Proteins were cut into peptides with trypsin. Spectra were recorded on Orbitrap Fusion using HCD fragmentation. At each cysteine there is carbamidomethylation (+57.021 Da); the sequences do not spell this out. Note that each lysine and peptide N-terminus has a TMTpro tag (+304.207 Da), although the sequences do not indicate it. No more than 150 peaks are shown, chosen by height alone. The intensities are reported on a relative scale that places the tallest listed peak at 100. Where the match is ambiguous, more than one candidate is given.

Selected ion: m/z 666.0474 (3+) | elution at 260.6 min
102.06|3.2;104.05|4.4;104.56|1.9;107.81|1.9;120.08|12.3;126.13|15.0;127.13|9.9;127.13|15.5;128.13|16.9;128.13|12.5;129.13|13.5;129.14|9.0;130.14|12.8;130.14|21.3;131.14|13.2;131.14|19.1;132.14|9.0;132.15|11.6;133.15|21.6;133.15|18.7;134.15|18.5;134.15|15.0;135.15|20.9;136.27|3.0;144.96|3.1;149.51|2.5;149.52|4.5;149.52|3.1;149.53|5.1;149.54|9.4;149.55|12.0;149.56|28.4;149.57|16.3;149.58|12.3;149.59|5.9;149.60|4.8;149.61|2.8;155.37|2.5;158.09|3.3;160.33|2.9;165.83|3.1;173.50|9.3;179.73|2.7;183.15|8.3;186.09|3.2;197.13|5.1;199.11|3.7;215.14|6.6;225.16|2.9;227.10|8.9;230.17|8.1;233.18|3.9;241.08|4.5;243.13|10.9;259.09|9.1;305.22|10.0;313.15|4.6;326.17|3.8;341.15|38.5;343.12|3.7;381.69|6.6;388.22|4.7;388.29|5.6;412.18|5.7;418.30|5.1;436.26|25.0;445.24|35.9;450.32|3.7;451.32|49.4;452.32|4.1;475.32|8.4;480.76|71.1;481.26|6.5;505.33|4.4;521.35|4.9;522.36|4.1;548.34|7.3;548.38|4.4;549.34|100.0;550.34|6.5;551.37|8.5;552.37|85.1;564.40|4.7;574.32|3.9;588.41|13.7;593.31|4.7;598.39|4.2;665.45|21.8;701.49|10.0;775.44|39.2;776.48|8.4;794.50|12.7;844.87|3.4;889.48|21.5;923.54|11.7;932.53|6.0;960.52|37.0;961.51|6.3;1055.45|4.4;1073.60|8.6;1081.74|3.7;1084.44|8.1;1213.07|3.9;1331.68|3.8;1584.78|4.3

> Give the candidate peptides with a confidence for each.
MIPENALEEITK
Certainty: 99%

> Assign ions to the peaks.
102.06: immonium E
104.05: immonium M
126.13: reporter ion
127.13: reporter ion
127.13: reporter ion
128.13: reporter ion
128.13: reporter ion
129.13: reporter ion
129.14: reporter ion
130.14: reporter ion
130.14: reporter ion
131.14: reporter ion
131.14: reporter ion
132.14: reporter ion
132.15: reporter ion
133.15: reporter ion
133.15: reporter ion
134.15: reporter ion
134.15: reporter ion
135.15: reporter ion
158.09: int. NA-CO
186.09: int. NA
197.13: int. IT-H2O
199.11: int. PE-CO
215.14: int. IT
227.10: int. PE
241.08: int. EE-H2O
243.13: int. LE
259.09: int. EE
305.22: intact tag
341.15: int. PEN
412.18: int. PENA
436.26: b1+
451.32: y1+
452.32: y1+ iso1
521.35: a2+
549.34: b2+
550.34: b2+ iso1
552.37: y2+
775.44: b4+
776.48: y4-H2O+
794.50: y4+
889.48: b5+
923.54: y5+
932.53: a6+
960.52: b6+
961.51: b6+ iso1
1073.60: b7+
1331.68: b9+

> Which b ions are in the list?
b1, b2, b4, b5, b6, b7 and b9.

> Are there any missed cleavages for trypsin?
Zero.

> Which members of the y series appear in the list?
y1, y2, y4 and y5.